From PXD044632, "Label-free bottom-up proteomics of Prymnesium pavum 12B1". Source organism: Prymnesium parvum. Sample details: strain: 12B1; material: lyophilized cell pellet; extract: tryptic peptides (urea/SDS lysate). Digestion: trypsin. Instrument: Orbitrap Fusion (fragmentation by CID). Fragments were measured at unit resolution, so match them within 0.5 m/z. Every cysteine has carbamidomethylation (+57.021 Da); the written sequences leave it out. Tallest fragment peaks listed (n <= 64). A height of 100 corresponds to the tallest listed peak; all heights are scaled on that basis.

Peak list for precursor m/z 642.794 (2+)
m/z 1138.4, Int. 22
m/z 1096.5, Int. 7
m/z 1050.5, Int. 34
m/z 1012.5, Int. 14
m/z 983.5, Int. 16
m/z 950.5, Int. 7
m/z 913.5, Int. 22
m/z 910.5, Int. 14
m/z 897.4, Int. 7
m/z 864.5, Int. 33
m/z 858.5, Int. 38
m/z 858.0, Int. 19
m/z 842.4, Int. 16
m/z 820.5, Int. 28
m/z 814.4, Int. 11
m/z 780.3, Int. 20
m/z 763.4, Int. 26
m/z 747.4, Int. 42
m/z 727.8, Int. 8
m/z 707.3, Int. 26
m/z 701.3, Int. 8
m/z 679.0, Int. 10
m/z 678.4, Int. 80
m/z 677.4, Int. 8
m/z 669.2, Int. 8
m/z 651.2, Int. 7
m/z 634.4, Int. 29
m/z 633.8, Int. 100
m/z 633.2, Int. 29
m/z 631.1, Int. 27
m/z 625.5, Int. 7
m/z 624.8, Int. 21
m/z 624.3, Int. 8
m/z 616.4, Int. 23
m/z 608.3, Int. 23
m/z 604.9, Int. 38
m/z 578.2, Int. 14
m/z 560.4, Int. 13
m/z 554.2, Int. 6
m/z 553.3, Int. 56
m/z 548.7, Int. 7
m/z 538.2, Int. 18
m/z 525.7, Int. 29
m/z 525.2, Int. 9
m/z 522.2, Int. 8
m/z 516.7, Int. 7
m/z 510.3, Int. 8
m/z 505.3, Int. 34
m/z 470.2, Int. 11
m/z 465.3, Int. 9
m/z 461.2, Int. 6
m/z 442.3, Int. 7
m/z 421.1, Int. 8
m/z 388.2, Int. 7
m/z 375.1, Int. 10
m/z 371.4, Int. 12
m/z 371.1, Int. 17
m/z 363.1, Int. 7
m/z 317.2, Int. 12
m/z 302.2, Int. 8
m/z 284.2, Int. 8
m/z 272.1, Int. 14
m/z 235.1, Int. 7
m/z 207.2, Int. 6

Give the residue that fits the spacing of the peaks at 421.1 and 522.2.
A gap of 101.1 fits threonine (T), residue mass 101.0.

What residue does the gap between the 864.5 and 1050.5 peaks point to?
Gap 186.0: tryptophan (W), residue mass 186.1.

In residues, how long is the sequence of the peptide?
A total of 10 residues.

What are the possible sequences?
YAWTEEPNFK, probability 99%

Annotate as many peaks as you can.
633.8 (precursor-H2O++), 1050.5 (y8+), 505.3 (y4+), 864.5 (y7+), 525.7 (y8++), 633.2 (b5-H2O+), 763.4 (y6+), 1138.4 (b9+), 780.3 (b6+), 522.2 (b4+), 421.1 (b3+), 235.1 (b2+), 207.2 (a2+)

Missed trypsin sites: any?
Missed sites: 0.

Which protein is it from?
Rubredoxin-like domain-containing protein (AB1Y20_017950, A0AB34JNY6), residues 111 to 120.

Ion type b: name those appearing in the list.
b2, b3, b4, b6 and b9.